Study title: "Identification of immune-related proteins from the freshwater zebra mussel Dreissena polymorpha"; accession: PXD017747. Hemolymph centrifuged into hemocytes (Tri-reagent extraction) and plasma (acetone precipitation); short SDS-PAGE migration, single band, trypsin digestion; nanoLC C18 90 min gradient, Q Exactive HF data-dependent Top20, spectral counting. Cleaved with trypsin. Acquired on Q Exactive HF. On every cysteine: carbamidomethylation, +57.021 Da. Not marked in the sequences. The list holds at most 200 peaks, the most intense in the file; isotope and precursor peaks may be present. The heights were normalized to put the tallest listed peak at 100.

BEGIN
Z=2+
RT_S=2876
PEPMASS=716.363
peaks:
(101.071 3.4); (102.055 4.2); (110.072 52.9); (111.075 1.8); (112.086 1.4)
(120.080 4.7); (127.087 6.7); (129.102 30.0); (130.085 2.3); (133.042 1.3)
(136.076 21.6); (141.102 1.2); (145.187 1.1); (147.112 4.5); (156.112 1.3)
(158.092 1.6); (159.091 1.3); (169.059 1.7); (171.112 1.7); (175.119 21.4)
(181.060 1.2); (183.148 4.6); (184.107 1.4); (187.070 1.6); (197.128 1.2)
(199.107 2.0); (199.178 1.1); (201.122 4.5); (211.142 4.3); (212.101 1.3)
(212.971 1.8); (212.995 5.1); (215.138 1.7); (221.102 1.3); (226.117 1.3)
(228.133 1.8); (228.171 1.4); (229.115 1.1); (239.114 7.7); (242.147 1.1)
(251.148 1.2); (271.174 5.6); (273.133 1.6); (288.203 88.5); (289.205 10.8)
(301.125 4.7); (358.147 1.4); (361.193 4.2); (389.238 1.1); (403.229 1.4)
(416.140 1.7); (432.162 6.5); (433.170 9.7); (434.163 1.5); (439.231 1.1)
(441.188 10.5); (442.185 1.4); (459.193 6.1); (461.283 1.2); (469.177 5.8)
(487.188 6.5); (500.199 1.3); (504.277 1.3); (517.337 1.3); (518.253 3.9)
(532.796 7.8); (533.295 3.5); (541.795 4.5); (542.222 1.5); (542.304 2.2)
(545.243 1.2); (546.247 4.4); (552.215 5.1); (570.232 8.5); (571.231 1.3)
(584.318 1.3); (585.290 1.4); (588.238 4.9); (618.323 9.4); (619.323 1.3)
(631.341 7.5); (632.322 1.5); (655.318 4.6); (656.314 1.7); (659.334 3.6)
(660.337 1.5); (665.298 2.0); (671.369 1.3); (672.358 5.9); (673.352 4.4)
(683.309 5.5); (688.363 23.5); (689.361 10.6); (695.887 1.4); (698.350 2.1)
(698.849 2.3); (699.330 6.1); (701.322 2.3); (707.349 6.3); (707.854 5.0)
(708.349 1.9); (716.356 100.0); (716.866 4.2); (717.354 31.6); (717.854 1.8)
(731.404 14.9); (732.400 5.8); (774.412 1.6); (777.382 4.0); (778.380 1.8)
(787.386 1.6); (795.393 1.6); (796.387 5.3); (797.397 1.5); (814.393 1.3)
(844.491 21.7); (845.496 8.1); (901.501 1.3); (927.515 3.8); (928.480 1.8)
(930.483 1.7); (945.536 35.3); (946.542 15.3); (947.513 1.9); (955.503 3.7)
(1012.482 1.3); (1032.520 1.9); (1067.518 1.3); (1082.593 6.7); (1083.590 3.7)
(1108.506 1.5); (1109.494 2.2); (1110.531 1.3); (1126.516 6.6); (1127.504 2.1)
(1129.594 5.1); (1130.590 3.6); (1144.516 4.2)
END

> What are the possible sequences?
EGYHTLLNTDIR, 99%

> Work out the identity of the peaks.
102.055 a1+
110.072 imm(H)
111.075 imm(H) iso1
112.086 imm(R-NH3)
136.076 imm(Y)
158.092 y1-NH3+
169.059 b2-H2O+
175.119 y1+
187.070 b2+
197.128 internal TL-H2O
201.122 internal DI-CO
215.138 internal TL
221.102 internal HT-H2O
228.133 internal LN
229.115 internal DI
239.114 internal HT
271.174 y2-NH3+
288.203 y2+
289.205 y2+ iso1
358.147 internal GYH
403.229 y3+
469.177 b4-H2O+
487.188 b4+
504.277 y4+
532.796 y9-H2O++
533.295 y9-H2O++ iso1
541.795 y9++
570.232 b5-H2O+
571.231 b5-H2O+ iso1
588.238 b5+
618.323 y5+
619.323 y5+ iso1
683.309 b6-H2O+
701.322 b6+
707.349 prec-H2O++
707.854 prec-H2O++ iso1
731.404 y6+
796.387 b7-H2O+
797.397 b7-H2O+ iso1
814.393 b7+
844.491 y7+
845.496 y7+ iso1
927.515 y8-H2O+
945.536 y8+
946.542 y8+ iso1
1012.482 b9-NH3+
1082.593 y9+
1083.590 y9+ iso1
1126.516 b10-H2O+
1127.504 b10-NH3+
1144.516 b10+

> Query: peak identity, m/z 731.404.
The m/z 731.404 peak is y6+, meaning the last 6 residues (LNTDIR), charge 1+.

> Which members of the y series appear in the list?
y1, y2, y3, y4, y5, y6, y7, y8 and y9.